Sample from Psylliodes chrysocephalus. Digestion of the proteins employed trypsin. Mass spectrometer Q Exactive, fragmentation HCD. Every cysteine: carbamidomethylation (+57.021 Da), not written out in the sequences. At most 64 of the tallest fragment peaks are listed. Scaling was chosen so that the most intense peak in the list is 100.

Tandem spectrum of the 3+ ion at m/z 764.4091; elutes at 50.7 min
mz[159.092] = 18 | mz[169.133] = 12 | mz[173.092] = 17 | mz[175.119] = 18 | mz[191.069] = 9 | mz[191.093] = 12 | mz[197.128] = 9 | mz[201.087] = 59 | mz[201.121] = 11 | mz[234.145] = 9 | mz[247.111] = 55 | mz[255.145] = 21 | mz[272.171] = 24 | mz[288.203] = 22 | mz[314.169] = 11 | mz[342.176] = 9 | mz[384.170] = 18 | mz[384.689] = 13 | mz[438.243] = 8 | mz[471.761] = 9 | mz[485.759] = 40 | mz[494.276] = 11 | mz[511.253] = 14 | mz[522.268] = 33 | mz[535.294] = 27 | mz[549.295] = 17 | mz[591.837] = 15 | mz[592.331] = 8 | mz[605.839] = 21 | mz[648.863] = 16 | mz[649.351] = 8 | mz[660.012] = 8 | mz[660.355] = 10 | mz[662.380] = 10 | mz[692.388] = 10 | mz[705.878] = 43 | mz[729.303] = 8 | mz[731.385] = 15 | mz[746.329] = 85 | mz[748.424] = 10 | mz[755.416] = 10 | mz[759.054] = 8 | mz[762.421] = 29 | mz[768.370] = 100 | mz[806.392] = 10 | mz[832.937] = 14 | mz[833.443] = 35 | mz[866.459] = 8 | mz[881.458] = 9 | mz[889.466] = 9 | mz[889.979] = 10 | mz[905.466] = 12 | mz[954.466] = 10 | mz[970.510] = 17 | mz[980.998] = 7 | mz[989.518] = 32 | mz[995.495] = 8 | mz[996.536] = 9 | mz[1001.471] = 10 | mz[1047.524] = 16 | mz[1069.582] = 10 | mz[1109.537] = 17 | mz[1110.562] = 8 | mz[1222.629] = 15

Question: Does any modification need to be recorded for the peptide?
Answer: No, nothing to report.

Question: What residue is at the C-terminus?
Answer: Residue: methionine (M).

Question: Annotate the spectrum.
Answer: 768.370 is y7; 201.087 is b2; 247.111 is y2; 705.878 is b13^2+; 485.759 is b9^2+; 833.443 is b8; 522.268 is internal PTSVH; 989.518 is y18^2+; 762.421 is b14^2+; 535.294 is b10^2+; 384.170 is y3; 1109.537 is y10; 970.510 is b9; 173.092 is a2; 648.863 is b12^2+; 1222.629 is y11; 591.837 is b11^2+; 384.689 is y7^2+; 314.169 is b3; 1069.582 is b10; 881.458 is y8; 342.176 is internal LNN; 660.012 is y18^3+; 995.495 is y9; 980.998 is y18-NH3^2+

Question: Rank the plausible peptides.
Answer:
#1 AELPSHVVHVLNNLPTSVHPM, probability 0.90